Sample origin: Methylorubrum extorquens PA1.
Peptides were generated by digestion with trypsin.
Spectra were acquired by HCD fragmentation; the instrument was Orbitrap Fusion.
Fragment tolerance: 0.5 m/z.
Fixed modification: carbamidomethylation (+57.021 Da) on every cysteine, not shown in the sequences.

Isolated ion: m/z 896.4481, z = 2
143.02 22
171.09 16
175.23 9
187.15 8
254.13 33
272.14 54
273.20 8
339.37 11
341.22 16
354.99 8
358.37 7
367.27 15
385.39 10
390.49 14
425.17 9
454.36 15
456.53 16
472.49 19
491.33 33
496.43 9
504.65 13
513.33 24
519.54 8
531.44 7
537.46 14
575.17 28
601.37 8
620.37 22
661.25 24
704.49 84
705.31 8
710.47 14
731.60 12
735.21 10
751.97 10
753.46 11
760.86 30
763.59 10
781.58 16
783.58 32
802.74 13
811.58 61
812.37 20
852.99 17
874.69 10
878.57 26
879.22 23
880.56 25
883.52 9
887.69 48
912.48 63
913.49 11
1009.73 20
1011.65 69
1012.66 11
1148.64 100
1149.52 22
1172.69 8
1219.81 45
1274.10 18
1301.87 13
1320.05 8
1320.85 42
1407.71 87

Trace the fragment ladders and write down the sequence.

Converting the precursor at m/z 896.4481 (2+) to neutral mass gives 1790.882 Da.

y ions: C-terminus first, starting mass water plus a proton (19.018):
y1 175.23: +156.21 = R
y3 390.49: +215.26 = a gap, perhaps K/Q + S, or N + T
y4 491.33: +100.84 = T
y5 620.37: +129.04 = E
y6 783.58: +163.21 = Y
y7 912.48: +128.90 = E
y8 1011.65: +99.17 = V
y9 1148.64: +136.99 = H
y10 1219.81: +71.17 = A
y11 1320.85: +101.04 = T
y12 1407.71: +86.86 = S
Beyond the last y ion, up to the whole peptide (MH+): 384.18 = a gap (residues unknown)

From the N-terminus, the b series, with one proton (1.007) as its origin:
b2 171.09: +170.08 = a gap, perhaps A + V, or G + L/I
b3 272.14: +101.05 = T
b4 385.39: +113.25 = L/I
b5 472.49: +87.10 = S
b(n) 781.58: +309.09 = a gap (residues unknown)
b(n) 880.56: +98.98 = V
b(n) 1009.73: +129.17 = E
b(n) 1172.69: +162.96 = Y
b(n) 1301.87: +129.18 = E

From these steps alone: [170.08 Da]TLSTAHVEYET[215.26 Da]R. Leu and Ile weigh the same, so both are written L.

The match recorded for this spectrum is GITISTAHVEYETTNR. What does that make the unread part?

Gap 170.08 -> GI (170.106)
Gap 215.26 -> TN (215.091)
Calculated mass 1790.880 Da; observed 1790.882 Da.

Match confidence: secure, 99%
Identified fragments:
- y1+, 175.23
- y3+, 390.49
- y4+, 491.33
- y5+, 620.37
- y6+, 783.58
- y7+, 912.48
- y8+, 1011.65
- y9+, 1148.64
- y9++, 575.17
- y10+, 1219.81
- y11+, 1320.85
- y12+, 1407.71
- y12++, 704.49
- y13++, 760.86
- y14++, 811.58
- b2+, 171.09
- b3+, 272.14
- b4+, 385.39
- b5+, 472.49
- b8+, 781.58
- b9+, 880.56
- b10+, 1009.73
- b11+, 1172.69
- b12+, 1301.87
- y10-H2O++, 601.37
- b3-H2O+, 254.13
- b4-H2O+, 367.27
- b5-H2O+, 454.36
- b8-H2O+, 763.59
- a2+, 143.02
- a8+, 753.46
- parent-H2O++, 887.69
- y7+ iso1, 913.49
- y8+ iso1, 1012.66
- y9+ iso1, 1149.52